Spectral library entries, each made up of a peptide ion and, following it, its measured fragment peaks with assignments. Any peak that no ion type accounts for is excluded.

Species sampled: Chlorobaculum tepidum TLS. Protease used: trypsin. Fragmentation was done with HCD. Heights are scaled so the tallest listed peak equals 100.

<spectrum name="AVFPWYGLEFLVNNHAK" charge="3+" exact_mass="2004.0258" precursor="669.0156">
<mz>209.103 217.133 221.091 245.128 256.144 277.119 284.139 300.155 318.182 355.209 398.228 407.174 431.208 447.204 452.225 469.252 504.224 566.270 583.294 617.309 665.336 682.363 702.864 746.352 764.375 778.422 795.446 795.908 844.432 844.933 917.965 925.480 942.513 1054.535 1071.556 1184.635 1224.633 1241.661 1387.710 1404.726 1590.803</mz>
<ab>8 18 8 14 56 9 100 10 8 20 11 10 11 18 8 16 24 28 63 20 16 85 11 31 9 8 44 14 19 24 11 11 46 8 49 12 11 56 13 59 15</ab>
<label>"int. HA" "int. FP-CO" "int. YG" "int. FP" "int. PW-CO" "int. EF" "int. PW" "int. GLE" "b3" "y3" "y7^2" "int. WYG" "int. FPW" "int. PWY" "y4-NH3" "y4" "int. PWYG" "y5-NH3" "y5" "int. PWYGL" "y6-NH3" "y6" "y12^2" "int. PWYGLE" "b6" "y7-NH3" "y7" "y13^2" "y14^2" "y14^2+i" "y15^2" "y8-NH3" "y8" "y9-NH3" "y9" "y10" "y11-NH3" "y11" "y12-NH3" "y12" "y13"</label>
</spectrum>
Conf.: 0.99